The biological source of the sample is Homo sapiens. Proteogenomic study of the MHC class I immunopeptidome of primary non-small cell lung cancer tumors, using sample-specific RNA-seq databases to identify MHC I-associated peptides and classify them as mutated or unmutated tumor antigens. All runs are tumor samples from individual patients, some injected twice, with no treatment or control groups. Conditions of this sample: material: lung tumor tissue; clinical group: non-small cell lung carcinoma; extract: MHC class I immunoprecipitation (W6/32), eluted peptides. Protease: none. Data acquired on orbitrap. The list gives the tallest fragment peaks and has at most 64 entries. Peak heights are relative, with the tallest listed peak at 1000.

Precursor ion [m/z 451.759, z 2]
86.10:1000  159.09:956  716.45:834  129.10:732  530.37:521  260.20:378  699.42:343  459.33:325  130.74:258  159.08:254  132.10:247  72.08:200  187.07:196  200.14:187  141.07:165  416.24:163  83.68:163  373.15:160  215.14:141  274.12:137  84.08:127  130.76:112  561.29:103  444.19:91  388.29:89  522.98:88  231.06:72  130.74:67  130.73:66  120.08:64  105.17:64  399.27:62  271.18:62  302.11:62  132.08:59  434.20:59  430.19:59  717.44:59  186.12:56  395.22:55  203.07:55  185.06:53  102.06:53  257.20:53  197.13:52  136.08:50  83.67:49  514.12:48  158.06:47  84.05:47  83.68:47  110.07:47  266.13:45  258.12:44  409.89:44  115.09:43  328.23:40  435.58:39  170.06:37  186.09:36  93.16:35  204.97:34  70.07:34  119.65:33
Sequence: ADWAAKKL
Match probability: 99%
Could also be: none close
PTMs: none | Molecular formula: C42H67N11O11 | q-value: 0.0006 | Taxon: Homo sapiens | Precursor neutral mass: 901.503 Da | Residues the ladder does not order: none
Annotated peaks:
84.08: immonium K-NH3
86.10: immonium L/I
132.10: y1
159.08: a2
159.09: immonium W
187.07: b2
200.14: internal AK
257.20: internal KK
258.12: internal WA
260.20: y2
271.18: internal AAK
274.12: internal DW-CO
302.11: internal DW
328.23: internal AKK
373.15: b3
388.29: y3
399.27: internal AAKK
416.24: y7^2+
444.19: b4
459.33: y4
530.37: y5
699.42: y6-NH3
716.45: y6